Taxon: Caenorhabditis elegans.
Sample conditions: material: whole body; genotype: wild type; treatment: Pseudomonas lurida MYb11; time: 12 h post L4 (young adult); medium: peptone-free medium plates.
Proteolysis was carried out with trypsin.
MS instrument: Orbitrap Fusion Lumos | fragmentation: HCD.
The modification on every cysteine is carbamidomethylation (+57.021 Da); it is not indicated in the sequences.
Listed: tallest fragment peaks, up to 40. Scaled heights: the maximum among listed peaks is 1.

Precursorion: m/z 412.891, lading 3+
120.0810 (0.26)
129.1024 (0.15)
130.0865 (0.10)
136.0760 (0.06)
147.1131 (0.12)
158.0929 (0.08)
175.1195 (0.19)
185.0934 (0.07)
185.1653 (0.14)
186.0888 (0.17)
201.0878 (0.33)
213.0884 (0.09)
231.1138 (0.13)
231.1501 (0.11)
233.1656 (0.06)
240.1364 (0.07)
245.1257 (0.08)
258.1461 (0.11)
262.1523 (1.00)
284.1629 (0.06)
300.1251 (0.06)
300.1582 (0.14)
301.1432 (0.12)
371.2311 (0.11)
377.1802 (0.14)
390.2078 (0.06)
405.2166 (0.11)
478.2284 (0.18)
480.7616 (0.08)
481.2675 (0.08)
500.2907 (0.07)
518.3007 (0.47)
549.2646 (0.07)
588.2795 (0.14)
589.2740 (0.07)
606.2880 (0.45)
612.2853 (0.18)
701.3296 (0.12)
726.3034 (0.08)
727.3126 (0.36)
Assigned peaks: 120.08: Imm-F, 158.09: y1-17, 175.12: y1, 240.14: b2-18, 245.13: y2-17, 258.15: b2, 262.15: y2, 371.23: b3, 377.18: y3, 390.21: internal EIF, 478.23: y4, 500.29: b4-18, 518.30: b4, 549.26: y5, 588.28: y6-18, 606.29: y6
Top hit: KEIFIGATDSR (0.99)
Calculated mass: 1235.6510 Da; Matched intensity: 54%; Backbone bonds with an ion: 9 of 10; From protein: N-acyl-aliphatic-L-amino acid amidohydrolase (C06A6.4, Q5WRS4); Taxon: Caenorhabditis elegans; Observed mass: 1235.651 Da; Stretches of unproven order: K1-E2